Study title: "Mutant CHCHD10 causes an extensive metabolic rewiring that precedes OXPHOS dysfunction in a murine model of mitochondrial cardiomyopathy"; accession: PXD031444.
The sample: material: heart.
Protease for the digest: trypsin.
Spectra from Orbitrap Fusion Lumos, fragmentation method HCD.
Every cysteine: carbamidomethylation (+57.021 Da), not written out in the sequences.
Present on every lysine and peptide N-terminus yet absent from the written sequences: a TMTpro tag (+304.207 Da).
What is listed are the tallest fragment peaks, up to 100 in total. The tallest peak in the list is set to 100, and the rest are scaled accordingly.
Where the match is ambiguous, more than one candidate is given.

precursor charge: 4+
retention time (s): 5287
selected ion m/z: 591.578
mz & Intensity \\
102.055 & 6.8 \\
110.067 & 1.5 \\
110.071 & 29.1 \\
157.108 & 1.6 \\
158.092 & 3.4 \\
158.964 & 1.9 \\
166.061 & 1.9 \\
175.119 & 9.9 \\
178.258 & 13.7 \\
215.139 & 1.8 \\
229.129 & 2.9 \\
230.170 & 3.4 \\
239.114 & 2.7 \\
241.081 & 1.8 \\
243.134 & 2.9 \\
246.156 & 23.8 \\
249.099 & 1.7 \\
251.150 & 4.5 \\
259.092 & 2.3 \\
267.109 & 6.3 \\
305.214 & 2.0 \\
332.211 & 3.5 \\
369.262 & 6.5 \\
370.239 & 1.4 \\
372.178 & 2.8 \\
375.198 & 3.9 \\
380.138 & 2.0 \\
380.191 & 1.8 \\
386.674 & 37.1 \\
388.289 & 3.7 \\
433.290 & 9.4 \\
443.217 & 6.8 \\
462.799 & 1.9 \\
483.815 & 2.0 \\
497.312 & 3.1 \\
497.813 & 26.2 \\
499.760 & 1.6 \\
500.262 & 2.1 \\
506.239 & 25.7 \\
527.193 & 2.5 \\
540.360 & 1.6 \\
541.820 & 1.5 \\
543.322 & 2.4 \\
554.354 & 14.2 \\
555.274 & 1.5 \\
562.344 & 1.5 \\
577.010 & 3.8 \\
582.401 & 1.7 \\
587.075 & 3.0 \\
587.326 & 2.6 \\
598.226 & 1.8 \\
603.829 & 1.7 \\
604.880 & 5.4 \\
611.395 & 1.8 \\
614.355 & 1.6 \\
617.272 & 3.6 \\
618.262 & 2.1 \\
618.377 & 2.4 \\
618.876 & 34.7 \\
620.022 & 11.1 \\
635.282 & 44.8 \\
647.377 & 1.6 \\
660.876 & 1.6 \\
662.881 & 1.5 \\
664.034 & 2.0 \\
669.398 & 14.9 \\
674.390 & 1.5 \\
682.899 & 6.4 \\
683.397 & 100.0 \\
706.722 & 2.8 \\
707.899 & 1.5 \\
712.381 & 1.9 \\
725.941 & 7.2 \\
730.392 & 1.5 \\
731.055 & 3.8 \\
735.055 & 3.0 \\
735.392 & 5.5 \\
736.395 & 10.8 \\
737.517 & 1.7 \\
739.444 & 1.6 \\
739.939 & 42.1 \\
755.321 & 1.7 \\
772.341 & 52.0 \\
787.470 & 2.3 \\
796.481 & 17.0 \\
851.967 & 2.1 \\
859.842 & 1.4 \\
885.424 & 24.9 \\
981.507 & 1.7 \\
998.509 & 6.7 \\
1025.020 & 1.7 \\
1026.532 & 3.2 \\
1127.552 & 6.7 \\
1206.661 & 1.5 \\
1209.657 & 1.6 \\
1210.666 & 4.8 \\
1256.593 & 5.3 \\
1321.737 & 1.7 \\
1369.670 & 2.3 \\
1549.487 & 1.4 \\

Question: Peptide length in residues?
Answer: The peptide has 14 residues.

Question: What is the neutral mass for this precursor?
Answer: 2362.283 Da, the result of (m/z minus 1.00728) times 4.

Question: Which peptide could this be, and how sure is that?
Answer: KQELEEILHEMEAR
Posterior probability: 99%

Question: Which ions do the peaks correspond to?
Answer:
m/z 102.055: imm E
m/z 110.071: imm H
m/z 157.108: y1-18
m/z 158.092: y1-17
m/z 175.119: y1
m/z 215.139: internal EL-28
m/z 229.129: y2-17
m/z 239.114: internal HE-28
m/z 241.081: internal EE-18
m/z 243.134: internal EL
m/z 246.156: y2
m/z 249.099: internal HE-18
m/z 251.150: internal LH
m/z 259.092: internal EE
m/z 267.109: internal HE
m/z 305.214: tag ion
m/z 369.262: b1(2+)
m/z 372.178: internal ELE
m/z 375.198: y3
m/z 380.191: internal LHE
m/z 386.674: y6(2+)
m/z 433.290: b2(2+)
m/z 443.217: y7(2+)
m/z 497.813: b3(2+)
m/z 499.760: y8(2+)
m/z 506.239: y4
m/z 527.193: internal HEME
m/z 554.354: b4(2+)
m/z 555.274: y9-18(2+)
m/z 577.010: b9(3+)
m/z 587.075: parent-18(4+)
m/z 587.326: parent-17(4+)
m/z 617.272: y5-18
m/z 618.262: y5-17
m/z 618.876: b5(2+)
m/z 620.022: b10(3+)
m/z 635.282: y5
m/z 674.390: b6-18(2+)
m/z 683.397: b6(2+)
m/z 706.722: b12(3+)
m/z 730.392: b13(3+)
m/z 737.517: b1
m/z 739.939: b7(2+)
m/z 755.321: y6-17
m/z 772.341: y6
m/z 787.470: b8-18(2+)
m/z 796.481: b8(2+)
m/z 885.424: y7
m/z 998.509: y8
m/z 1127.552: y9
m/z 1256.593: y10
m/z 1369.670: y11